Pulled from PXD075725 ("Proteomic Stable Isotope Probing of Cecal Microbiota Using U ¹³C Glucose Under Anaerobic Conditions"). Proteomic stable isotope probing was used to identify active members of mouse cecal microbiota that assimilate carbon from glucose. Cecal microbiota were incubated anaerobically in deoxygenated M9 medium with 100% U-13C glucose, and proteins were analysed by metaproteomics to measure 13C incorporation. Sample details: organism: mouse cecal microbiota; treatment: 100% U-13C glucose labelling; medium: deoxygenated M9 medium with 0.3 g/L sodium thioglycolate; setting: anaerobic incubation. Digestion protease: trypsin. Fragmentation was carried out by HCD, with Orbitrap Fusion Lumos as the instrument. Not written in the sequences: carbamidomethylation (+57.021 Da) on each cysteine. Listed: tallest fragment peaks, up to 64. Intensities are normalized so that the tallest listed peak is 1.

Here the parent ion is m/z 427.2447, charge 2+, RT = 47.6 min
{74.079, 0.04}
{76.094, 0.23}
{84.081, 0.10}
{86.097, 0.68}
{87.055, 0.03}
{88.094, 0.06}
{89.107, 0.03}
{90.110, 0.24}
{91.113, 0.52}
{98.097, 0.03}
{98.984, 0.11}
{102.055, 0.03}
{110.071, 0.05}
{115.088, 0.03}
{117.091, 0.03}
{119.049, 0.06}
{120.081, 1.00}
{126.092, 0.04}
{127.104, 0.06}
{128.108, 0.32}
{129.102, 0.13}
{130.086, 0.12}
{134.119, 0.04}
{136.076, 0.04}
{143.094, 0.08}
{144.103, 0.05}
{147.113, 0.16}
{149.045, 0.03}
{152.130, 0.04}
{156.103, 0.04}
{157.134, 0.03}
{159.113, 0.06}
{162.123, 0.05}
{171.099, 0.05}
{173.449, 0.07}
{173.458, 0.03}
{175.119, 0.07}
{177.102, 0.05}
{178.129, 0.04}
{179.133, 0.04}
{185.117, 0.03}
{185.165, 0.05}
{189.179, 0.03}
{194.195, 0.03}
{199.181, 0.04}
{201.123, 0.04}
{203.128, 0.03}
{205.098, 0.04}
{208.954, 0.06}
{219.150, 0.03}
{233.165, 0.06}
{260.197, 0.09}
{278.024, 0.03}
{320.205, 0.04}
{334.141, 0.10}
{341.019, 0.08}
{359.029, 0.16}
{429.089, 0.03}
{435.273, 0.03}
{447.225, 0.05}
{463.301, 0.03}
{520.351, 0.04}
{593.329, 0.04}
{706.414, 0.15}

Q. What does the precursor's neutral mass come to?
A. That works out to 852.475 Da: (m/z − 1.00728) × 2.

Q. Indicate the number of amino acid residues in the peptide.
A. Length: 7 residues.

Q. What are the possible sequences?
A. FGEFILK
Probability: 90%

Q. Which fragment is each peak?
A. y1 +K 147.113, y2 +L 260.197, y4 +FI 520.351, y6 +GE 706.414, b2 +FG 205.098, b3 +E 334.141, y1-H2O 129.102, y1-NH3 130.086, a2 177.102, internal GEFI 447.225, K-NH3 immonium 84.081, L/I immonium 86.097, E immonium 102.055, F immonium 120.081

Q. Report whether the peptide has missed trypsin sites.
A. It has none.

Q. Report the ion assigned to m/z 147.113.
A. The peak at m/z 147.113 is assigned to y1, which represents the last residue (K), charge 1+.